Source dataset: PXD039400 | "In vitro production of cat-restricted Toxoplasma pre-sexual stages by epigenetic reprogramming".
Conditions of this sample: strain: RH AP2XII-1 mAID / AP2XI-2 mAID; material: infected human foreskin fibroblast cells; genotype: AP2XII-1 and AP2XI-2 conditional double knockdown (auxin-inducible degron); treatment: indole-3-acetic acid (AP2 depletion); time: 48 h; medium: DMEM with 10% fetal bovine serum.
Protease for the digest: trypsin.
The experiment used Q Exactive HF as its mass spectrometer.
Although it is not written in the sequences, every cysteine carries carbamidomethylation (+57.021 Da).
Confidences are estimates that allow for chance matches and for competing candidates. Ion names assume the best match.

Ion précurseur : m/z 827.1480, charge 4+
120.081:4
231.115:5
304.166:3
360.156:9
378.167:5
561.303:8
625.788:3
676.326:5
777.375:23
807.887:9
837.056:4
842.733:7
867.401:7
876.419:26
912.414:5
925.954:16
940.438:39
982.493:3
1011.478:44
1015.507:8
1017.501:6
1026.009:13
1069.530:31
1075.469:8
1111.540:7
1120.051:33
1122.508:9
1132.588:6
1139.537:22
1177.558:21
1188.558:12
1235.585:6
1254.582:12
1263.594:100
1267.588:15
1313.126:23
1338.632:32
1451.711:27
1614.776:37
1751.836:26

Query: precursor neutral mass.
Applying (m/z − 1.00728) × 4 yields 3304.563 Da.

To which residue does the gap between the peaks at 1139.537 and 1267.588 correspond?
Here the gap is 128.051, a match for glutamine (Q) with its residue mass of 128.059.

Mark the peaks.
y2 +ER = 304.17; y4 +EK = 561.30; y5 +D = 676.33; y6 +T = 777.38; y7 +Y = 940.44; y8 +A = 1011.48; y9 +Q = 1139.54; y10 +Q = 1267.59; y11 +A = 1338.63; y12 +L = 1451.71; y13 +Y = 1614.78; y13(2+) = 807.89; y14 +H = 1751.84; y14(2+) = 876.42; y15(2+) +V = 925.95; y16(2+) +I = 982.49; y17(2+) +S = 1026.01; y18(2+) +S = 1069.53; y19(2+) +T = 1120.05; y20(2+) +D = 1177.56; y22(2+) +GD = 1263.59; y22(3+) = 842.73; y23(2+) +V = 1313.13; b3 +FTE = 378.17; y9-17 = 1122.51; y10-17(2+) = 625.79; y17-17(2+) = 1017.50; y19-17(2+) = 1111.54; y22-18(2+) = 1254.58; b2-18 = 231.12; b3-18 = 360.16; imm F = 120.08

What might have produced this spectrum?
FTEVGFVGDDTSSIVHYLAQQAYTDEKER
Assignment confidence: 0.99

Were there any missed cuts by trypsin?
The missed-cleavage count is 1, with no cut after K27.

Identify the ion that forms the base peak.
m/z 1263.594 is identified as y22(2+), representing the last 22 residues (GDDTSSIVHYLAQQAYTDEKER), charge 2+.

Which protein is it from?
ATP-dependent protease ATP-binding subunit,putative (BN1205_008690, V4ZB93, Toxoplasma gondii), residues 261 to 289.

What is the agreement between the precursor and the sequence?
Taking 827.1454 as the calculated m/z, the error equals +3.2 ppm.